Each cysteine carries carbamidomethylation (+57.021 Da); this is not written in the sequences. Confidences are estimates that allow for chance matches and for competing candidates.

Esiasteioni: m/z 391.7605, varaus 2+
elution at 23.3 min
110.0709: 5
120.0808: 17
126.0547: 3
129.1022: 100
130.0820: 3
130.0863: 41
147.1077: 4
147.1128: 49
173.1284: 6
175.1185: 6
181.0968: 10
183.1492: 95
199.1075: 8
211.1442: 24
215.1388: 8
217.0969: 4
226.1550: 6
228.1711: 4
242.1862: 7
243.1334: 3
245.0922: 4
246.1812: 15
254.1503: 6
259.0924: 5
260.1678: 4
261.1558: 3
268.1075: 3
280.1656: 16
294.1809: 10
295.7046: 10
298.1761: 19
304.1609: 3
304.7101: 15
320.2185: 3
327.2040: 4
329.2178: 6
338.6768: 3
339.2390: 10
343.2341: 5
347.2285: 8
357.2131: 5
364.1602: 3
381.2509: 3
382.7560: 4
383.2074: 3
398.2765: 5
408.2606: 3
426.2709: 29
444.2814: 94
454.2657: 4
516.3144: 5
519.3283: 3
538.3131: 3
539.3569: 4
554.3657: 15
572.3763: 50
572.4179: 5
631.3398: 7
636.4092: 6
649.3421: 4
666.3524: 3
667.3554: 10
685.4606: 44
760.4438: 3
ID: PLKPTVK
Chance of being right: 99%
Other contenders: none
Calculated monoisotopic mass: 781.5062 Da; Backbone bonds with an ion: 6 of 6; Precursor neutral mass: 781.506 Da; Cleavage: one end was not made by the enzyme; Order taken from the database: none
Assigned peaks:
  147.1128 y1
  246.1812 y2
  347.2285 y3
  444.2814 y4
  572.3763 y5
  685.4606 y6
  343.2341 y6^2+
  211.1442 b2
  339.2390 b3
  636.4092 b6
  129.1022 y1-H2O
  130.0863 y1-NH3
  228.1711 y2-H2O
  329.2178 y3-H2O
  426.2709 y4-H2O
  554.3657 y5-H2O
  519.3283 b5-H2O
  260.1678 b5-H2O^2+
  183.1492 a2
  382.7560 precursor-H2O^2+
  181.0968 int. PT-H2O
  199.1075 int. PT
  226.1550 int. KP
  242.1862 int. LK
  280.1656 int. PTV-H2O
  298.1761 int. PTV
  327.2040 int. KPT

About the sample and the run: Material from Homo sapiens was analysed. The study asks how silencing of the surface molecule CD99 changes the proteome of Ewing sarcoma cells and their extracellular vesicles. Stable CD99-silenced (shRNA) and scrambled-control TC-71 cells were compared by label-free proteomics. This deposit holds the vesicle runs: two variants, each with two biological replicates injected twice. Conditions of this sample: strain: TC-71; material: extracellular vesicles from cell culture medium; health: Ewing sarcoma; medium: IMDM with 10% vesicle-depleted fetal bovine serum; time: 24 h conditioning; extract: RIPA lysate, tryptic digest. Cleaved with trypsin. Run on Q Exactive.